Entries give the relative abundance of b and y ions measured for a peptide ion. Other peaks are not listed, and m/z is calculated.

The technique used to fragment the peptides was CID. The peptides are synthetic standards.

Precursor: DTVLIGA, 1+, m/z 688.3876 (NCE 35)
599.340/27% = b6
542.318/100% = b5
472.313/2% = y5
429.234/31% = b4
373.245/4% = y4
316.150/5% = b3

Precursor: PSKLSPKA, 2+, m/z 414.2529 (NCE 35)
738.451/4% = b7
730.446/4% = y7
643.414/33% = y6
610.356/7% = b6
515.319/9% = y5
513.303/9% = b5
402.235/18% = y4
369.729/100% = b7++
322.211/29% = y6++
315.203/24% = y3
313.187/11% = b3
305.682/7% = b6++
258.163/2% = y5++
218.150/4% = y2
201.621/20% = y4++
185.092/16% = b2

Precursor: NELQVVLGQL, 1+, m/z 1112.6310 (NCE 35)
981.536/100% = b9
869.545/4% = y8
853.478/27% = b8
796.456/55% = b7
756.461/5% = y7
683.372/36% = b6
628.403/4% = y6
584.304/16% = b5
529.334/6% = y5
485.235/3% = b4
357.177/3% = b3

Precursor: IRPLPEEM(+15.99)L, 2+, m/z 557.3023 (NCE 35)
982.503/6% = b8
844.412/42% = y7
835.467/14% = b7
706.425/8% = b6
634.275/40% = y5
577.382/2% = b5
500.760/9% = y8++
491.755/100% = b8++
480.329/50% = b4
408.180/4% = y3
279.137/7% = y2
270.192/23% = b2

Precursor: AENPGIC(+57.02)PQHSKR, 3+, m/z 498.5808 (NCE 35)
711.849/2% = y12++
647.328/100% = y11++
590.306/67% = y10++
582.288/1% = b6
541.780/8% = y9++
513.269/3% = y8++
469.204/2% = b5
456.727/6% = y7++
412.183/2% = b4
376.712/1% = y6++
315.130/10% = b3
201.087/10% = b2

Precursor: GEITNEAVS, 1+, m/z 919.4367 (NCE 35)
814.394/100% = b8
733.373/2% = y7
715.326/18% = b7
644.289/11% = b6
519.241/2% = y5
515.246/6% = b5

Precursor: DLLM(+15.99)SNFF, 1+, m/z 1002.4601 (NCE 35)
887.433/2% = y7
837.381/100% = b7
774.349/11% = y6
690.313/11% = b6
661.265/11% = y5
576.270/3% = b5
514.230/2% = y4
489.238/8% = b4
342.202/2% = b3

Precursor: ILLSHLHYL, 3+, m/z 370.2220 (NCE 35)
769.399/1% = y6
545.308/1% = y4
498.287/62% = y8++
489.282/7% = b8++
441.745/100% = y7++
407.750/3% = b7++
385.203/4% = y6++
341.687/6% = y5++
295.165/4% = y2
227.175/16% = b2
132.102/1% = y1

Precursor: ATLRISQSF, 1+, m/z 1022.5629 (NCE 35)
951.526/11% = y8
857.484/100% = b8
850.478/30% = y7
770.452/41% = b7
737.394/19% = y6
642.393/22% = b6
581.293/7% = y5
555.361/22% = b5
468.209/11% = y4
442.277/67% = b4
381.177/11% = y3